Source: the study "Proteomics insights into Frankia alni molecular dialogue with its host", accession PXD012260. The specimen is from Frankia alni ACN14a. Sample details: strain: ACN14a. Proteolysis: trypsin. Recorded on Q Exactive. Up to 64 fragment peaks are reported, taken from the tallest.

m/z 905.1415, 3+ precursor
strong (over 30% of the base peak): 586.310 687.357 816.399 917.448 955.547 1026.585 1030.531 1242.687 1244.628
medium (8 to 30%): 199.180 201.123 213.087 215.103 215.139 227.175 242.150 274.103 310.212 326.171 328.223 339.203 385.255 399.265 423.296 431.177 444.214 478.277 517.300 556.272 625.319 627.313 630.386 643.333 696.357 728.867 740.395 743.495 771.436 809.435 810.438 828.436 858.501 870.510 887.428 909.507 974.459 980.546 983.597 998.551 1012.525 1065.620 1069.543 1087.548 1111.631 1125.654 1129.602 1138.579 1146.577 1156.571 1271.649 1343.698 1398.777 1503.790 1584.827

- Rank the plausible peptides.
  1. IQAGGEALM(ox)SLSLDDAVAPDILADIAK (prob. 99%)

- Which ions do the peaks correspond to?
  201.123 y2-NH3; 242.150 b2; 326.171 internal PDI; 339.203 internal AVAP; 431.177 internal SLDD; 478.277 y9^2; 517.300 y5; 556.272 b6; 625.319 internal PDILAD; 627.313 b7; 630.386 y6; 740.395 b8; 858.501 y8; 887.428 b9; 955.547 y9; 974.459 b10; 1026.585 y10; 1069.543 b11-H2O; 1087.548 b11; 1125.654 y11; 1156.571 b12-H2O
Probably mixed in: LITIAGDGSVASADVVDVLTETPAGWR (3+), giving 227.175 b2; 328.223 b3; 586.310 y5; 687.357 y6; 816.399 y7; 917.448 y8; 998.551 b11; 1030.531 y9; 1129.602 y10; 1244.628 y11; 1271.649 b14; 1343.698 y12